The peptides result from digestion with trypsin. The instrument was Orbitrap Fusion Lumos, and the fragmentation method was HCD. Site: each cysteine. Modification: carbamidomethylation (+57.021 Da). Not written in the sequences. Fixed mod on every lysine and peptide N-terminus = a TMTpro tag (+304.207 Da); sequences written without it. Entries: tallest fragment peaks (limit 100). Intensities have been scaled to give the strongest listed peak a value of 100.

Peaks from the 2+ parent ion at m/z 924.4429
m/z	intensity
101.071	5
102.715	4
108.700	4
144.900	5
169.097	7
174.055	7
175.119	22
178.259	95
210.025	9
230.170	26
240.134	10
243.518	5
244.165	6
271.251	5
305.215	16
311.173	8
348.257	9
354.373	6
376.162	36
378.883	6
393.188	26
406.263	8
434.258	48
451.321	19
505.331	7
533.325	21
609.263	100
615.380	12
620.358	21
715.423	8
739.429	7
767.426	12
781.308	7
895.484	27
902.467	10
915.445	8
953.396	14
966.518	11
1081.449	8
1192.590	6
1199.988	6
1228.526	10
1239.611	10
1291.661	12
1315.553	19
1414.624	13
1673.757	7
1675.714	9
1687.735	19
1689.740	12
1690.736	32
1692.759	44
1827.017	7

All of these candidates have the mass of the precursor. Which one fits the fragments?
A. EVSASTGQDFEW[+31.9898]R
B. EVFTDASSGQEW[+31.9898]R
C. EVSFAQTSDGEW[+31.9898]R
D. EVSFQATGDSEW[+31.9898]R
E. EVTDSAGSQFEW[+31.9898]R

D (EVSFQATGDSEW[+31.9898]R). In terms of matched b and y ions, the counts are 9 for A, 7 for B, 13 for C, 17 for D and 7 for E.

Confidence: probable, 90%
Peak labels: 175.119 = y1, 393.188 = y2, 609.263 = y4, 781.308 = y6, 953.396 = y8, 1081.449 = y9, 1228.526 = y10, 1315.553 = y11, 1414.624 = y12, 434.258 = b1, 533.325 = b2, 620.358 = b3, 767.426 = b4, 895.484 = b5, 966.518 = b6, 1239.611 = b9, 1673.757 = b12, 376.162 = y2-NH3, 406.263 = a1, 505.331 = a2, 739.429 = a4, 101.071 = imm(Q), 305.215 = cleaved tag